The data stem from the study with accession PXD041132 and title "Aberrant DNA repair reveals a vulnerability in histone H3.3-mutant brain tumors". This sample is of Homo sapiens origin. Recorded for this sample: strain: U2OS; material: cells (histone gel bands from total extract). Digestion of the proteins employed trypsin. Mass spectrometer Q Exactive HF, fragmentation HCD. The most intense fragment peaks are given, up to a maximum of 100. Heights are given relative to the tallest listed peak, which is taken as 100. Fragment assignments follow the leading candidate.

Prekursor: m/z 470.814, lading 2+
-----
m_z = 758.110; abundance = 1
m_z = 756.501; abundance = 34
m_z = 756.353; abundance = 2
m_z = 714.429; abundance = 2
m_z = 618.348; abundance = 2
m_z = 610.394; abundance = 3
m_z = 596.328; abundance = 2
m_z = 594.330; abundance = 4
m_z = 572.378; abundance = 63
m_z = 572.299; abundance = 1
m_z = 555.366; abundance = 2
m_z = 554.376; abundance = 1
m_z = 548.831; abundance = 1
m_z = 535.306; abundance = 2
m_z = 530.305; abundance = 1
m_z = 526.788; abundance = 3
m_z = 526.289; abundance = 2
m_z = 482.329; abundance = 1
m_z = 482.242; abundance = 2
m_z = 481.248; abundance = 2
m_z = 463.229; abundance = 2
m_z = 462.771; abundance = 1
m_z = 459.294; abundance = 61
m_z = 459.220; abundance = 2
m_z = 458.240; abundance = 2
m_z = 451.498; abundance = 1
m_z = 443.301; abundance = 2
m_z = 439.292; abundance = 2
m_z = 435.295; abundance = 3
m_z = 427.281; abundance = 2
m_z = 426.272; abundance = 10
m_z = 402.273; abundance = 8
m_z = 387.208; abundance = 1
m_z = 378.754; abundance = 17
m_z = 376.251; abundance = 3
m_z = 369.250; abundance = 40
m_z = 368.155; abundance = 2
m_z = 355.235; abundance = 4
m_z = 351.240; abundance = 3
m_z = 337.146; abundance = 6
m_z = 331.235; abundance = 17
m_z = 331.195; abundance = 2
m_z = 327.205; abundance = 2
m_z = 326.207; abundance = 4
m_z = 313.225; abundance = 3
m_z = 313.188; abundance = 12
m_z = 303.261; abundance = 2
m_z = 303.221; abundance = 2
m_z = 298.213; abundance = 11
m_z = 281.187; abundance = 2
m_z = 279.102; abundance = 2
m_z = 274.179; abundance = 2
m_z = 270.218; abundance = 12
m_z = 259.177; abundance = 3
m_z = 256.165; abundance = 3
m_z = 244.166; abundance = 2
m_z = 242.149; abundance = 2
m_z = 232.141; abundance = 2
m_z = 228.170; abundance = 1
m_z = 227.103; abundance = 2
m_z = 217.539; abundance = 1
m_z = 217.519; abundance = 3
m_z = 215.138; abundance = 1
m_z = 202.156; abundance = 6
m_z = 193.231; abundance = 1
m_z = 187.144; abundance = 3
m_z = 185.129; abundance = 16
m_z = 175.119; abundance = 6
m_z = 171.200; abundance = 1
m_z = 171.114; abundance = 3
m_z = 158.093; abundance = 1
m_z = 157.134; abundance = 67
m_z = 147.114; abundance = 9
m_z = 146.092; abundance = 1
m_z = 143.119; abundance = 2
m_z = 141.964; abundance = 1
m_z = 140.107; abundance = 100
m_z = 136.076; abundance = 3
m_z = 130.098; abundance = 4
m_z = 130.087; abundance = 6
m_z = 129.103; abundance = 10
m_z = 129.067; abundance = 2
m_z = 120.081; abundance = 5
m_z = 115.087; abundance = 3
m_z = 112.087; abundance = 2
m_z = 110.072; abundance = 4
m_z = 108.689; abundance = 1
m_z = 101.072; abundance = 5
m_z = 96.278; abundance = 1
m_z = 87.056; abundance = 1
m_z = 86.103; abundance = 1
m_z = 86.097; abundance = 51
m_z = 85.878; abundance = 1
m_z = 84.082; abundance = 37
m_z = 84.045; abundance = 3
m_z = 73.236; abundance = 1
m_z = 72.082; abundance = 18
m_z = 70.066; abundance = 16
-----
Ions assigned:
84.082: Imm-K-NH3
86.097: Imm-L/I
101.072: int(GA-CO)
129.067: int(GA)
129.103: y1-H2O
130.087: y1-NH3
143.119: int(LG-CO)
147.114: y1
157.134: a2
171.114: int(LG)
185.129: b2
228.170: int(AK(prop)-CO)
242.149: int(LGA)
256.165: int(AK(prop))
270.218: int(LK(prop)-CO)
298.213: int(LK(prop))
313.188: int(GAK(prop))
313.225: y2-H2O
331.235: y2
351.240: b3-H2O
355.235: int(K(prop)LG)
369.250: b3
378.754: y6^2+
402.273: y3
426.272: int(K(prop)LGA)
435.295: y7^2+
459.294: y4
572.378: y5
610.394: b6
756.501: y6
Leading candidate: ALK(prop)LGAK(prop)K
Probability: 90%
PTMs: propionylation on K3 and propionylation on K7
Chemical formula: C44H81N11O11
Theoretical neutral mass: 939.6117 Da
Explained intensity: 65%
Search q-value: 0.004
Neutral mass: 939.613 Da